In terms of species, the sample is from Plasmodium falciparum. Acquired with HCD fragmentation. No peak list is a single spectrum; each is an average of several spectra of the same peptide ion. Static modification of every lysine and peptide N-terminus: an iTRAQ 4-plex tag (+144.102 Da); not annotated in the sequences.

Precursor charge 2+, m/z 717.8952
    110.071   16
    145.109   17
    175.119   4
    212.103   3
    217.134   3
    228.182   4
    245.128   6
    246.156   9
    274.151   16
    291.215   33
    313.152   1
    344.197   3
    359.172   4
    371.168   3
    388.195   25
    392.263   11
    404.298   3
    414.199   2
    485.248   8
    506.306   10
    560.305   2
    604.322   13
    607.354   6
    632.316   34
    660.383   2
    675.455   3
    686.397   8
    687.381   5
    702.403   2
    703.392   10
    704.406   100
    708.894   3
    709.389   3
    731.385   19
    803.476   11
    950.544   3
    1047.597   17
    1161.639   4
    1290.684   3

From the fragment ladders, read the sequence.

Neutral precursor mass: 1433.776 Da, from m/z 717.8952 at charge 2+.

y-ion ladder, read starting at the C-terminus, from H2O plus a proton (19.018):
y1 291.215: +272.197 = K(+144.10)
y2 392.263: +101.048 = T
y3 506.306: +114.043 = N
y4 607.354: +101.048 = T
y5 704.406: +97.052 = P
y6 803.476: +99.070 = V
y7 950.544: +147.068 = F
y8 1047.597: +97.053 = P
y9 1161.639: +114.042 = N
Between the last y ion and the whole peptide (MH+): 273.14 = E with the terminal +144.10

b-ion series, N-terminus onward, starting at 1.007 (a proton):
b1 274.151: +273.144 = E with the terminal +144.10
b2 388.195: +114.044 = N
b3 485.248: +97.053 = P
b4 632.316: +147.068 = F
b5 731.385: +99.069 = V

The sequence assigned to this spectrum is ENPFVPTNTK, and its computed mass is 1433.776 Da.

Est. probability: 0.99
Marked peaks: 291.215 [y1 +K] | 392.263 [y2 +T] | 506.306 [y3 +N] | 607.354 [y4 +T] | 704.406 [y5 +P] | 803.476 [y6 +V] | 950.544 [y7 +F] | 1047.597 [y8 +P] | 1161.639 [y9 +N] | 274.151 [b1 +E] | 388.195 [b2 +N] | 485.248 [b3 +P] | 632.316 [b4 +F] | 731.385 [b5 +V] | 686.397 [y5-H2O] | 687.381 [y5-NH3] | 344.197 [y5-NH3²⁺] | 371.168 [b2-NH3] | 246.156 [a1] | 604.322 [a4] | 703.392 [a5] | 708.894 [precursor-H2O²⁺] | 709.389 [precursor-NH3²⁺] | 212.103 [int NP] | 217.134 [int PF-CO] | 245.128 [int PF] | 313.152 [int PTN] | 359.172 [int NPF] | 414.199 [int PTNT] | 145.109 [tag ion]